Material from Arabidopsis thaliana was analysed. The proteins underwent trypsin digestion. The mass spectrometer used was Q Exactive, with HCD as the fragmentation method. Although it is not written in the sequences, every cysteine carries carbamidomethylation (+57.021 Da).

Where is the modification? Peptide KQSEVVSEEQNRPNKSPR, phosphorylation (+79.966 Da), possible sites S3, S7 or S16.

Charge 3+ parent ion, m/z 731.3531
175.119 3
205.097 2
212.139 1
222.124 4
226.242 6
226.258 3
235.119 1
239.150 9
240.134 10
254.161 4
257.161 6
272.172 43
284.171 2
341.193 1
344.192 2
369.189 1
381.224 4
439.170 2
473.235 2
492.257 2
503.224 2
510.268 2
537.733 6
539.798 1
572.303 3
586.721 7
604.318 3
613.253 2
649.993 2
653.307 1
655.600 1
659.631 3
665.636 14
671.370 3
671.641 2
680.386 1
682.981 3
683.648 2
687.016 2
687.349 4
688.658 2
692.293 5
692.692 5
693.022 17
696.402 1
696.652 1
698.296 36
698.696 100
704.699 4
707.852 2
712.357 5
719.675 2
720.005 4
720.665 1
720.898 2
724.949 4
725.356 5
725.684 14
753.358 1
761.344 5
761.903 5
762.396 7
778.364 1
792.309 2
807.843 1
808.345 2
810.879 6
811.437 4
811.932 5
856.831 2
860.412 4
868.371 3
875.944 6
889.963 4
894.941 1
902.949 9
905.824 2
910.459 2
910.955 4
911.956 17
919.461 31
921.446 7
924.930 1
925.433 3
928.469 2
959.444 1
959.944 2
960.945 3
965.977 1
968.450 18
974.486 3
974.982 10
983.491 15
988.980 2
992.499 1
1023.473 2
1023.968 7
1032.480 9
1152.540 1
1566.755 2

y3 at 439.170, b12 2+ at 707.852 and y6 at 778.364 can be matched with the modification on S16, but not with it on S7. Judged by y12 2+ at 761.344, y13 2+ at 810.879 and y14 2+ at 860.412, the fit is to S16 and not to S3. The modification lies on S16, hence KQSEVVSEEQNRPNKS(+79.97)PR.

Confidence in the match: 99%
Peak assignments:
- 698.696: precursor-H3PO4 3+
- 272.172: y2
- 919.461: y16-H3PO4 2+
- 968.450: y16 2+
- 911.956: b16-H3PO4 2+
- 983.491: y17-H3PO4 2+
- 725.684: precursor-NH3 3+
- 240.134: b2-NH3
- 1032.480: y17 2+
- 239.150: b2-H2O
- 1023.968: y17-NH3 2+
- 257.161: b2
- 810.879: y13 2+
- 875.944: y15-H3PO4 2+
- 725.356: precursor-H2O 3+
- 761.344: y12 2+
- 712.357: y12-H3PO4 2+
- 860.412: y14 2+
- 254.161: y2-H2O
- 572.303: b5
- 671.370: b6
- 175.119: y1
- 604.318: y10-H3PO4 2+
- 960.945: b16 2+
- 925.433: y15 2+ 13C
- 439.170: y3
- 959.944: y16-NH3 2+
- 344.192: b3
- 1023.473: y17-H2O 2+
- 688.658: y17 3+
- 473.235: b4
- 707.852: b12 2+
- 924.930: y15 2+
- 680.386: y6-H3PO4
- 959.444: y16-H2O 2+
- 341.193: y3-H3PO4
- 778.364: y6
- 539.798: y9-H3PO4 2+
- 653.307: y10 2+